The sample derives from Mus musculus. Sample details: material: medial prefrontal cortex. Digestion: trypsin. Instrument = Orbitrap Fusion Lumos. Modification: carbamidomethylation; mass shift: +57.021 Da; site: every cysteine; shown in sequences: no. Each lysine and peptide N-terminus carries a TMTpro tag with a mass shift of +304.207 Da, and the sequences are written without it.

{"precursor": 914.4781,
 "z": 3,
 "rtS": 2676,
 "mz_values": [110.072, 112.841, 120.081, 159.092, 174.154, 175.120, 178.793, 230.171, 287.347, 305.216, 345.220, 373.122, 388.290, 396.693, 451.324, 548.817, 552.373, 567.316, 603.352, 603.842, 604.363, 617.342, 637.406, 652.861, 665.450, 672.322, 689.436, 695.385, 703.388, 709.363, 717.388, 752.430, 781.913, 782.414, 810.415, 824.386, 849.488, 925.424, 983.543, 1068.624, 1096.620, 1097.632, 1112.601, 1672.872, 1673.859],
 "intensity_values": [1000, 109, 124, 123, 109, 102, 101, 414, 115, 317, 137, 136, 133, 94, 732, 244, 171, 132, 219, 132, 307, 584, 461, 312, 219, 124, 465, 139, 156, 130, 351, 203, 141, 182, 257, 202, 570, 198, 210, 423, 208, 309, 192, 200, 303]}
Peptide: RIDYMLHAEEGLCPDWK
Reliability: confident
Mods: only the fixed ones | Molecular formula: C110[13C]14H191N27[15N]4O34S2 | Calculated monoisotopic mass: 2740.3962 Da | Mass error: +5.9 ppm | Intensity explained: 61% | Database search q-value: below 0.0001 | Organism: Mus musculus | Order not fixed by the main ion series: R1-D3, Y4-M5, L12-C13
Marked peaks:
imm. H: 110.072
imm. W: 159.092
whole tag: 305.216
b3++: 345.220
internal CPD: 373.122
y1: 451.324
b6++: 548.817
b7++: 617.342
y2: 637.406
b8++: 652.861
b3: 689.436
b9++: 717.388
y3: 752.430
b10++: 781.913
b10++ 13C: 782.414
b11++: 810.415
y4: 849.488
b5: 983.543
a6: 1068.624
b6: 1096.620